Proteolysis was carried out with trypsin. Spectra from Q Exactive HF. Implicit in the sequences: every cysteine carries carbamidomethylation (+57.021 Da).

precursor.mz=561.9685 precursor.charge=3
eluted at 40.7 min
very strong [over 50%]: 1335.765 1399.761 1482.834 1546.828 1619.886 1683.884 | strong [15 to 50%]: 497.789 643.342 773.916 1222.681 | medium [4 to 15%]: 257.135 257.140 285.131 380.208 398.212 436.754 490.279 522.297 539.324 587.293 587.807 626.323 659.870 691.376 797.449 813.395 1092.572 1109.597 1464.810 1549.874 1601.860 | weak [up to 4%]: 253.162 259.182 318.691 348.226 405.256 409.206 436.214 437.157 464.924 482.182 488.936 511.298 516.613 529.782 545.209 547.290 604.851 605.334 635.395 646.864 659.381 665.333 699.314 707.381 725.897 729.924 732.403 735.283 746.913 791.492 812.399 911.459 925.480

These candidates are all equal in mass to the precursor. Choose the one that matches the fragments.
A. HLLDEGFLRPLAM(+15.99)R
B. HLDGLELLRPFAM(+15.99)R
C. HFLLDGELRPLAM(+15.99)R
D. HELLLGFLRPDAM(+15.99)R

Chosen: C (HFLLDGELRPLAM(+15.99)R).

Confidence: 0.98
Explained peaks: {"257.140": "a2", "285.131": "b2", "380.208": "b3-H2O", "398.212": "b3", "436.754": "y7 2+", "497.789": "y9-CH4SO 2+", "511.298": "b4", "529.782": "y9 2+", "539.324": "y5-CH4SO", "587.293": "y10 2+", "626.323": "b5", "665.333": "b6-H2O", "691.376": "y12-H2O 2+", "773.916": "y13 2+", "812.399": "b7", "925.480": "b8", "1109.597": "y10-CH4SO", "1222.681": "y11-CH4SO", "1335.765": "y12-CH4SO", "1399.761": "y12", "1482.834": "y13-CH4SO", "1546.828": "y13", "1683.884": "p"}